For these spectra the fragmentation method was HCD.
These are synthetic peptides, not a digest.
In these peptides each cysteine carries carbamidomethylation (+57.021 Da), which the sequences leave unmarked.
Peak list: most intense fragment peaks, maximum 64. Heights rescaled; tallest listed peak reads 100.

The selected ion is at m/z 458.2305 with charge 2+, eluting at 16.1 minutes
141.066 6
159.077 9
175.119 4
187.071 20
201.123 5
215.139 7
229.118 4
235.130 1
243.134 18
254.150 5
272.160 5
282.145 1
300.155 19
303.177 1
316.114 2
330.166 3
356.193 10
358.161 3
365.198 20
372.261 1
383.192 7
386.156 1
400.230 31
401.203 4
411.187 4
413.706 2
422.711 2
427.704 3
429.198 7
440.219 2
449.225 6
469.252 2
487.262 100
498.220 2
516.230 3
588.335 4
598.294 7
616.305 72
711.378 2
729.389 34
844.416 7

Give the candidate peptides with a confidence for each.
ADLESPQR
Assignment confidence: 99%
Other candidates: -

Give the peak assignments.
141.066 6 [?]
159.077 9 [a2]
175.119 4 [y1]
187.071 20 [b2]
201.123 5 [int DL-CO]
215.139 7 [int LE-CO]
229.118 4 [int DL]
235.130 1 [y4-H2O²⁺]
243.134 18 [int LE]
254.150 5 [?]
272.160 5 [a3]
282.145 1 [b3-H2O]
300.155 19 [b3]
303.177 1 [y2]
316.114 2 [?]
330.166 3 [int LES]
356.193 10 [y6-H2O²⁺]
358.161 3 [int DLE]
365.198 20 [y6²⁺]
372.261 1 [?]
383.192 7 [?]
386.156 1 [?]
400.230 31 [y3]
401.203 4 [a4]
411.187 4 [b4-H2O]
413.706 2 [y7-H2O²⁺]
422.711 2 [y7²⁺]
427.704 3 [?]
429.198 7 [b4]
440.219 2 [?]
449.225 6 [prec-H2O²⁺]
469.252 2 [y4-H2O]
487.262 100 [y4]
498.220 2 [b5-H2O]
516.230 3 [b5]
588.335 4 [?]
598.294 7 [y5-H2O]
616.305 72 [y5]
711.378 2 [y6-H2O]
729.389 34 [y6]
844.416 7 [y7]